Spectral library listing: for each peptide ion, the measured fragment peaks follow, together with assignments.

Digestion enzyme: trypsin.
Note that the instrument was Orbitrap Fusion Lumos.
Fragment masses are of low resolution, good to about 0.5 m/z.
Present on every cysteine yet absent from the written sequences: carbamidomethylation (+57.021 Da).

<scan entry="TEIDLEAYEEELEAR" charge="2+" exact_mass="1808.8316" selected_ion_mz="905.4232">
<mzs>1109.5 1238.6 1038.5 1466.7 1351.7 875.5 713.6 231.1 1579.8 459.2 712.8 746.5 1220.6 1327.8 1424.9 441.3 613.4 203.1 488.3 556.3 246.2 773.6 887.4 777.5 683.1 857.3 755.8 850.2 358.2 1002.6 791.9 1449.8 617.4 890.5 375.3 884.3 641.3 783.2 538.3 897.4 751.4 1091.5 728.4 701.3 690.2 570.3 175.1 787.3 704.5 588.3 828.5 838.5 554.4 779.6 669.7 760.4 1159.8 816.7 1020.5 863.7 852.2 659.3 614.4 422.3 651.5 572.3 845.9 812.7 471.2 860.9 229.2 1047.6 344.2 763.2 706.5 753.5 649.2 342.2 429.3 536.2 622.4 809.1 625.4 638.4 527.4 385.3 832.9 1102.7 758.3 1129.9 927.4 824.7 797.5 647.8 657.4 680.9 552.3 776.3 600.3 630.3</mzs>
<intensities>1000 886 636 548 346 326 273 239 212 198 153 151 144 123 98 96 94 81 81 78 77 72 70 69 67 65 63 63 61 61 61 58 56 55 54 54 54 52 52 52 52 51 49 48 47 47 47 47 46 46 45 44 44 44 44 44 43 42 42 42 41 41 41 41 41 40 40 40 39 39 39 38 38 37 37 37 36 36 36 35 34 34 34 34 34 34 33 33 33 33 33 32 32 32 32 32 31 31 31 31</intensities>
<assignment>"y9" "y10" "y8" "y12" "y11" "y7" "" "b2" "y13" "b4" "" "y6" "y10-H2O" "" "" "b4-H2O" "" "a2" "y4" "" "y2" "" "" "" "" "" "" "" "y3-NH3" "" "" "y12-NH3" "y5" "" "y3" "" "" "" "" "" "" "y9-H2O" "y6-H2O" "" "" "" "y1" "" "" "" "" "" "b5-H2O" "" "" "" "" "" "y8-H2O" "" "" "" "" "" "" "b5" "" "" "" "" "y2-NH3" "" "b3" "" "" "" "" "" "" "" "" "" "" "" "" "" "" "" "" "" "" "" "" "" "" "" "" "" "y5-NH3" ""</assignment>
</scan>
Conf.: 99%